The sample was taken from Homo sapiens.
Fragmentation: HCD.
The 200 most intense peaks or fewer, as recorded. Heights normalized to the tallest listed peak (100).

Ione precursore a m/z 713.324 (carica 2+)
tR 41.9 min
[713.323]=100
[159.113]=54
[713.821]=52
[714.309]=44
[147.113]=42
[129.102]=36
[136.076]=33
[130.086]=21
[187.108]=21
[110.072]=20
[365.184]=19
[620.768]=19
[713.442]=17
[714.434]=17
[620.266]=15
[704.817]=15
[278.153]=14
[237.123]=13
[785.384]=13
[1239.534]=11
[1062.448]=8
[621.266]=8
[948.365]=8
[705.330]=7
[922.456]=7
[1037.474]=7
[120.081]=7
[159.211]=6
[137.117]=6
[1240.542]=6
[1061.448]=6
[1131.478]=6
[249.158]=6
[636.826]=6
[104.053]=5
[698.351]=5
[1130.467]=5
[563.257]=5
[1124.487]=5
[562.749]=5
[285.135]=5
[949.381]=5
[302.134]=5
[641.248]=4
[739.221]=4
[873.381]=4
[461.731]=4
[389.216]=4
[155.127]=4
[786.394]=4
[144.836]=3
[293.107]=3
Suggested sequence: SVDSDHSGYISMK, probability 99%
Mods: none | Elemental formula: C59H92N16O23S | Source protein: Peflin (PEF1, Q9UBV8) | Location: 125-137 | Taxon: Homo sapiens | Order not fixed by the main ion series: S1-V2, G8-Y9
Identified fragments:
159.113 → a2
147.113 → y1
129.102 → y1-H2O
136.076 → Y immonium
130.086 → y1-NH3
187.108 → b2
110.072 → H immonium
365.184 → y3
620.768 → y11^2 isotope
620.266 → y11^2
704.817 → parent-NH3^2
278.153 → y2
785.384 → y7
1239.534 → y11
1062.448 → b10 isotope
621.266 → y11^2 2nd isotope
948.365 → b9
922.456 → y8
1037.474 → y9
1240.542 → y11 isotope
1061.448 → b10
1131.478 → b11-H2O isotope
104.053 → M immonium
698.351 → y6
1130.467 → b11-H2O
1124.487 → y10
562.749 → y10^2
302.134 → b3
641.248 → b6
461.731 → y8^2
786.394 → y7 isotope